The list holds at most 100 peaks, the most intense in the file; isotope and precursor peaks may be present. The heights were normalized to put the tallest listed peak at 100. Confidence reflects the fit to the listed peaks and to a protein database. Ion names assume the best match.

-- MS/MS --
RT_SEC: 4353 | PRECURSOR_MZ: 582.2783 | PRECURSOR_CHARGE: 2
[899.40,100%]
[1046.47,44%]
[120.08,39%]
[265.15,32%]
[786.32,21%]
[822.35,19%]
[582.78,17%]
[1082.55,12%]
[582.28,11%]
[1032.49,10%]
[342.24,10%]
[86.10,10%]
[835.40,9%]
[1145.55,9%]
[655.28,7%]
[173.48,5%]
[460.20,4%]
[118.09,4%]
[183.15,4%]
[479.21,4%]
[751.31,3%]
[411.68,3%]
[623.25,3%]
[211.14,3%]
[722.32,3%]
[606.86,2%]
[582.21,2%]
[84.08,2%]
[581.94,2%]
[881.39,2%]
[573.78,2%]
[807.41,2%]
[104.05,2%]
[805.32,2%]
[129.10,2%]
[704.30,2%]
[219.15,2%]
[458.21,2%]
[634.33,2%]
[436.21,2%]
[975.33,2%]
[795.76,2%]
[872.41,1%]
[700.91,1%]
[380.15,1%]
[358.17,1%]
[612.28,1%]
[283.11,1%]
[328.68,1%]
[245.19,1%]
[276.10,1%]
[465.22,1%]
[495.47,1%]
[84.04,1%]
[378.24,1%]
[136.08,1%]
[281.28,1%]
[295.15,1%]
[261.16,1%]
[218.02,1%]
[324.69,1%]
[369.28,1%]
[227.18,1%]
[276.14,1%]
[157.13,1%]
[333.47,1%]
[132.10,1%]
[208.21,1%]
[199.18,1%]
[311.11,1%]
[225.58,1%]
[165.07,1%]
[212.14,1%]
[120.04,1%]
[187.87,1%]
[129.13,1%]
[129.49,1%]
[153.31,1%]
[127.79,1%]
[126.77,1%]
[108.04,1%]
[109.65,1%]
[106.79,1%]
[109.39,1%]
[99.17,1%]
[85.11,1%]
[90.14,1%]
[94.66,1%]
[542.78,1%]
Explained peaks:
118.09  y1
265.15  y2
378.24  y3
276.14  b2
655.28  b5
786.32  b6
899.40  b7
1046.47  b8
212.14  b2-64
722.32  b6-64
835.40  b7-64
881.39  b7-18
582.28  p^2
261.16  int. IF
283.11  int. M[+15.9949]Y-28
311.11  int. M[+15.9949]Y
380.15  int. YSE
84.04  immonium E-18
84.08  immonium K-17
86.10  immonium L/I
104.05  immonium M
120.08  immonium F
136.08  immonium Y
Potential peptides:
  KM[+15.9949]YSEMIFV (confidence 98%)
Modifications: oxidation on M2
Theoretical neutral mass: 1162.5403 Da
Mass error: +1.5 ppm
Bond coverage: 5 of 8
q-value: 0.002
Protein: AarF domain-containing protein kinase 1 (ADCK1, Q86TW2)
Species: Homo sapiens
Precursor neutral mass: 1162.542 Da
Order not shown by the fragments: K1-M2, Y3-E5

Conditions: The sample material stems from Homo sapiens. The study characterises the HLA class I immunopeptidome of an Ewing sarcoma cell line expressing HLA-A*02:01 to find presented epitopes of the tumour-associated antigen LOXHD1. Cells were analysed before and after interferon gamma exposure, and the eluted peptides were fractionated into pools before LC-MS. Recorded for this sample: run type: fraction series; strain: SK-N-MC expressing HLA-A*02:01; material: cells; health: Ewing sarcoma; treatment: untreated; extract: HLA class I peptides (bb7.2 immunoprecipitation); fraction: 1. No protease was added before measurement. The data come from Orbitrap Fusion.